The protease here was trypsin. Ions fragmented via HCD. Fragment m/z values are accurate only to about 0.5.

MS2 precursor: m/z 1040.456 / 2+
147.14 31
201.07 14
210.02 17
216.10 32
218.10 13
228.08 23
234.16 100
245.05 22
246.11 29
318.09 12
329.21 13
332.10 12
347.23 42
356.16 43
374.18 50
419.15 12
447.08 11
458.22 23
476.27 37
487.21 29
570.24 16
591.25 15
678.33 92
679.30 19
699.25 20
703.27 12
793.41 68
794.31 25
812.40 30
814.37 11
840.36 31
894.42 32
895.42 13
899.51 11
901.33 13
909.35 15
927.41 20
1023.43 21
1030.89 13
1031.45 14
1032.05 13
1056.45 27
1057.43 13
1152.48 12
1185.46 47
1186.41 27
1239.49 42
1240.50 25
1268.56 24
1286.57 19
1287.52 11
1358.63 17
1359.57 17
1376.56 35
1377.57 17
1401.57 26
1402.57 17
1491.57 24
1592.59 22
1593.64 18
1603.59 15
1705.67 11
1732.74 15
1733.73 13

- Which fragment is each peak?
  147.14,y1 +K
246.11,y2 +V
591.25,y5 +ESE
678.33,y6 +S
793.41,y7 +D
1057.43,y9 +YT
216.10,b2 +QS
329.21,b3 +L
1023.43,b9
1705.67,b15
228.08,y2-H2O
1603.59,y14-NH3
894.42,y8 or b8
1031.45,precursor-H2O^2+
679.30,y6 isotope
794.31,y7 isotope

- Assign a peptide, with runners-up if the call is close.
  QSLMGTEFEYTDSESEVK
Chance of being right: 0.99
Lower-ranked matches: -

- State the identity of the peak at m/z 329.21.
  The ion at m/z 329.21 is b3, corresponding to the first 3 residues (QSL), charge 1+.

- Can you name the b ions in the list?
  b2, b3, b9 and b15.

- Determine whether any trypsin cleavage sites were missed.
  No missed cleavages.

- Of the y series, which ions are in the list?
  y1, y2, y5, y6, y7 and y9.